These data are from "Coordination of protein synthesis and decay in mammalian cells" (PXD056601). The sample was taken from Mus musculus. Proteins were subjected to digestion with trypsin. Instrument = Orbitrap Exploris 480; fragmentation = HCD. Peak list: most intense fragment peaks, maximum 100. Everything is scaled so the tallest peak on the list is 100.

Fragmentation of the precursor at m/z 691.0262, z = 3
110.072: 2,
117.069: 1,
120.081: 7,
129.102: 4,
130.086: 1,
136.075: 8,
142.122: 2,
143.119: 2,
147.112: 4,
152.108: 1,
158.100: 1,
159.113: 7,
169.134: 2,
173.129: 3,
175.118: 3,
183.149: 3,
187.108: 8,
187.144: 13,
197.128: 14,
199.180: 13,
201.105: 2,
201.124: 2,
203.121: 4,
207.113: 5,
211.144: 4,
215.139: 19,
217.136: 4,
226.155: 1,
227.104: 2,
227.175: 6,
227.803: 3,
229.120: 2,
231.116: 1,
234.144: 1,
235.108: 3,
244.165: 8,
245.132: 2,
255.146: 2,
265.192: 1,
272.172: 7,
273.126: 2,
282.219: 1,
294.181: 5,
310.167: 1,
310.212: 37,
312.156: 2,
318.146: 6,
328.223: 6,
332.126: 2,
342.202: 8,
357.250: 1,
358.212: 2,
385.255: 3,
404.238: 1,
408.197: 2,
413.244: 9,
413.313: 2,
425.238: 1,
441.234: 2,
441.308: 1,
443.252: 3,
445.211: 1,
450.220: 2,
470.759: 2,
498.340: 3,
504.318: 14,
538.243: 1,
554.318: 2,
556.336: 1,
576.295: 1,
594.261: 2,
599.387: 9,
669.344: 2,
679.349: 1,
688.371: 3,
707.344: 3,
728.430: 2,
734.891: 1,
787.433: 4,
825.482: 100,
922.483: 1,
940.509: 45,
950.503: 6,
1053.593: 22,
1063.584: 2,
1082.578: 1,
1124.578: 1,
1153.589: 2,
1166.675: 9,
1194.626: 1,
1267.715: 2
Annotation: y1 +R = 175.118 | y10 = 1082.578 | y11 +A = 1153.589 | y14++ +LAM = 734.891 | b2 +SF = 235.108 | b8 = 787.433 | y13-H2O++ = 669.344 | a2 = 207.113 | H immonium = 110.072 | F immonium = 120.081
Possible identities:
1. SFASPLLAMAHVDLTGDGLR (tentative, 60%)
2. DLEEENVVLRSEVTSVPR (doubtful, 5%)
Neutral mass: 2070.057 Da
Likely co-fragmented peptide: SVMLYVAEMIPK (2+, m/z 690.87): y1 = 147.112 | b2 = 187.108 | y2 = 244.165 | b3 = 318.146 | y3 = 357.250 | y6 = 688.371 | y8 = 950.503 | y9 = 1063.584 | y10 = 1194.626